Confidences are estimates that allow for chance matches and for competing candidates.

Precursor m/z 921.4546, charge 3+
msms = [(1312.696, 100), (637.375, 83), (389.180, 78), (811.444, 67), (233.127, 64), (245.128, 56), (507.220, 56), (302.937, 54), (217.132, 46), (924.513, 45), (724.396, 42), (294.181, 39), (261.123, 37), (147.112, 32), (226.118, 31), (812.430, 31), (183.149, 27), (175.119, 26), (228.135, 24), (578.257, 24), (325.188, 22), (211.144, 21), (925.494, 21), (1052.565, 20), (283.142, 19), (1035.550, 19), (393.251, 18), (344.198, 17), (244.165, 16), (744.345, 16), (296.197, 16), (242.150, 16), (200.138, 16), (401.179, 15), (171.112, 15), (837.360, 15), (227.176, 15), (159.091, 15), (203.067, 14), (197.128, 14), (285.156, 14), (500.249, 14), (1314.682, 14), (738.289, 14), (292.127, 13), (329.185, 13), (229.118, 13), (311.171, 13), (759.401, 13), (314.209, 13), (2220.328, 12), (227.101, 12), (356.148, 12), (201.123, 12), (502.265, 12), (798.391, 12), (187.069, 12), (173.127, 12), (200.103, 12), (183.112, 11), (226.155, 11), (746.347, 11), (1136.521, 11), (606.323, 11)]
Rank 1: SDLPFFDAC(+57.02)VANLPYQISSPFVFK
Assignment confidence: probable, 90%
Modifications: carbamidomethylation on C9
Precursor mass error: -1.5 ppm
Share of listed intensity explained: 46%
Bonds covered: 10 of 23
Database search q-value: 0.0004
Protein match: rRNA adenine N(6)-methyltransferase (Dimt1, G3GV26)
Location: 117-140
Matched peaks: 147.112 y1, 197.128 y3^2, 203.067 b2, 285.156 internal-VAN, 294.181 y2, 325.188 internal-NLP, 344.198 internal-PFV, 389.180 internal-PYQ, 393.251 y3, 502.265 internal-LPYQ, 507.220 internal-PFFD, 578.257 internal-PFFDA, 637.375 y5, 724.396 y6, 738.289 internal-PFFDAC(+57.02), 811.444 y7, 924.513 y8, 1035.550 y9-NH3, 1052.565 y9, 1312.696 y11

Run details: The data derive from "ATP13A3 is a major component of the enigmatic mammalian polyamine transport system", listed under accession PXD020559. The origin of the sample is Cricetulus griseus. The sample: strain: CHO cells; material: cells; extract: membrane fraction. The enzyme used for digestion was trypsin. Instrument for these spectra: Q Exactive HF. Fragments with a clear isotope pattern were recalculated as singly charged ions.